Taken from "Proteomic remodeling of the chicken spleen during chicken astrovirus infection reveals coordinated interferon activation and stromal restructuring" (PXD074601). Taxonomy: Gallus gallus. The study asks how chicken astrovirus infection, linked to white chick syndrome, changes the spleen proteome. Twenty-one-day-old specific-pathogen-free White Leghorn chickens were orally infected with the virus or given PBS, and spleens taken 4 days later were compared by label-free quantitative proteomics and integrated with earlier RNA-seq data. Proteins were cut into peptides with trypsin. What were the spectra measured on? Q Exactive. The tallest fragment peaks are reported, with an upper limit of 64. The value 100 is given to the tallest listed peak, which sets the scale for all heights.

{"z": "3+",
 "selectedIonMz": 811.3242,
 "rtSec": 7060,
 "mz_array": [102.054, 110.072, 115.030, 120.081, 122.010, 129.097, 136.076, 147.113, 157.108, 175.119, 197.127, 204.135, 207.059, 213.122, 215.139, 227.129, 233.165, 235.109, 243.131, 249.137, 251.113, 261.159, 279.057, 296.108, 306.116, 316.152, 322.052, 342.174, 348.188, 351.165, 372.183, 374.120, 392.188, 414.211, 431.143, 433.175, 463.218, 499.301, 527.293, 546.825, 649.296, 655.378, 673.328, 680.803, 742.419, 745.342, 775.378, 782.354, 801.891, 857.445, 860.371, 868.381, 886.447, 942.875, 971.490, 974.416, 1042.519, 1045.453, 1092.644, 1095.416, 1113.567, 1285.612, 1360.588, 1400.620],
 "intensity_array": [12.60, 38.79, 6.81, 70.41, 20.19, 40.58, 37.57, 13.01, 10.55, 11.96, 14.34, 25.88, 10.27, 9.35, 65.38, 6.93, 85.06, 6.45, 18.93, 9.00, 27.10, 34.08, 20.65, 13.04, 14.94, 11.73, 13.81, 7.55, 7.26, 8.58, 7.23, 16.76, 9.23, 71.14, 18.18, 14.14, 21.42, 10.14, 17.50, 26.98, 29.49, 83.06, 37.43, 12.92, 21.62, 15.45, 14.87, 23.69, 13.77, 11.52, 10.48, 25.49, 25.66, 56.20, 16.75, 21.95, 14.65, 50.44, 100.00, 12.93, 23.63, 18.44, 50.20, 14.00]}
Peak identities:
| m/z | ion |
|---|---|
| 147.113 | y1 |
| 204.135 | y2 |
| 742.419 | y7 |
| 857.445 | y8 |
| 971.490 | y9 |
| 1042.519 | y10 |
| 1113.567 | y11 |
| 1285.612 | y13 |
| 1400.620 | y14 |
| 782.354 | y15^2 |
| 868.381 | y17^2 |
| 942.875 | y18^2 |
| 1095.416 | y21^2 |
| 243.131 | b2 |
| 374.120 | b3-H2O |
| 431.143 | b4-H2O |
| 102.054 | a1 |
| 215.139 | a2 |
| 322.052 | internal-C[+45.9877]GD |
| 136.076 | imm(Y) |
Match: ELC[+45.9877]GVC[+45.9877]GDYDGDAANDLRGPDGK
Estimated probability: 99%
PTMs: methylthio (MMTS) blocking on C3 and methylthio (MMTS) blocking on C6; Elemental formula: C96H150N28O38S4; Calculated mass: 2430.9549 Da; Error: -1.7 ppm; Bonds covered: 13 of 22; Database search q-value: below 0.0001; Protein match: VWFD domain-containing protein (LOC429249, A0A8V0X6K1); Protein positions: 2923-2945